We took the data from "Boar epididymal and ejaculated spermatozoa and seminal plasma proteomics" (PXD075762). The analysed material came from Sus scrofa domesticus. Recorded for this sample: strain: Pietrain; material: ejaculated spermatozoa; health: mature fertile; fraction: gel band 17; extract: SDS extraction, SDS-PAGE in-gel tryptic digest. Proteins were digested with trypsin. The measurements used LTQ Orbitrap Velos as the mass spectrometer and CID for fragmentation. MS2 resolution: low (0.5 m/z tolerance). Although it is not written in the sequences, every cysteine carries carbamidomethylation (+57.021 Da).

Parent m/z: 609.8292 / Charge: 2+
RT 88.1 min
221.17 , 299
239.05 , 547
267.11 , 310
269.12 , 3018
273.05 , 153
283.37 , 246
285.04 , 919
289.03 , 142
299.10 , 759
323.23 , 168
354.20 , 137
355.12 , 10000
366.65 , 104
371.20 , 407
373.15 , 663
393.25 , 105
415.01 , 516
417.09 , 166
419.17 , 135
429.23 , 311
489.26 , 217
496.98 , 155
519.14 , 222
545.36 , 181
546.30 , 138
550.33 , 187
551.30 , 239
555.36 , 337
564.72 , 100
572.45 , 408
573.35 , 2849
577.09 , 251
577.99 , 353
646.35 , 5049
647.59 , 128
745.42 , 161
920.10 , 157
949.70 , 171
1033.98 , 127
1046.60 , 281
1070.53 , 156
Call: GVLFGVPGAFTPG
ID confidence: fairly high
Alternative assignments: -
Chemical formula: C59H87N13O15 | Monoisotopic mass: 1217.6445 Da | Intensity explained: 27% | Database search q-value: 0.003 | Observed mass: 1217.644 Da | Order not shown by the fragments: G1-V6, P7-T11, P12-G13
Ion assignments: b6-H2O+ (555.36); b6+ (573.35); y7+ (646.35); b11+ (1046.60)